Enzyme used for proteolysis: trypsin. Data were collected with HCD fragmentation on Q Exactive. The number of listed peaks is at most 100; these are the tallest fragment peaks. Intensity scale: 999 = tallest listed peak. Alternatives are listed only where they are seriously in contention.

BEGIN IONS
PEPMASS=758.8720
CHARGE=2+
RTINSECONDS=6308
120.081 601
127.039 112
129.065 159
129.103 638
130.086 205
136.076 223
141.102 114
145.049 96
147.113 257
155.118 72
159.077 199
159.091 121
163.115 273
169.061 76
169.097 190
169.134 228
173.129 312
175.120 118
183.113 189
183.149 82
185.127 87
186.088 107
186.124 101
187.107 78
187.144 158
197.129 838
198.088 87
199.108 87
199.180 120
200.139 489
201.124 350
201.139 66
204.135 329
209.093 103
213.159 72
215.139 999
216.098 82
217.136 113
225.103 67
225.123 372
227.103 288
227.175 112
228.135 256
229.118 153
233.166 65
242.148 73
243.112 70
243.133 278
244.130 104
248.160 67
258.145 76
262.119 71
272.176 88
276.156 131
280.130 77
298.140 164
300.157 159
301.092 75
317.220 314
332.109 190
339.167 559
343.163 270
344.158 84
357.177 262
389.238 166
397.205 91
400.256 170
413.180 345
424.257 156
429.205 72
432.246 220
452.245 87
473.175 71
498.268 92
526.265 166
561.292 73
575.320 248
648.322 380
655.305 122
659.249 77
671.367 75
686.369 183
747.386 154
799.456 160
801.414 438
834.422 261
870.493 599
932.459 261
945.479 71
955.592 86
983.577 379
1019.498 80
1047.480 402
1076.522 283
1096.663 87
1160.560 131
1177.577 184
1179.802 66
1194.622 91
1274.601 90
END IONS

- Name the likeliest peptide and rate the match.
  EINIDMPEWIEK - 99%

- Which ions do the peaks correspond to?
  129.103: y1-H2O | 130.086: y1-NH3 | 147.113: y1 | 159.091: imm(W) | 215.139: a2 | 225.123: b2-H2O | 243.133: b2 | 258.145: y2-H2O | 276.156: y2 | 339.167: b3-H2O | 343.163: internal NID | 357.177: b3 | 389.238: y3 | 413.180: internal PEW | 452.245: b4-H2O | 526.265: internal PEWI | 575.320: y4 | 655.305: internal PEWIE | 801.414: y6 | 932.459: y7 | 1047.480: y8 | 1160.560: y9 | 1274.601: y10

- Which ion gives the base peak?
  The ion a2 gives the peak at m/z 215.139; it corresponds to the first 2 residues (EI), charge 1+, minus CO.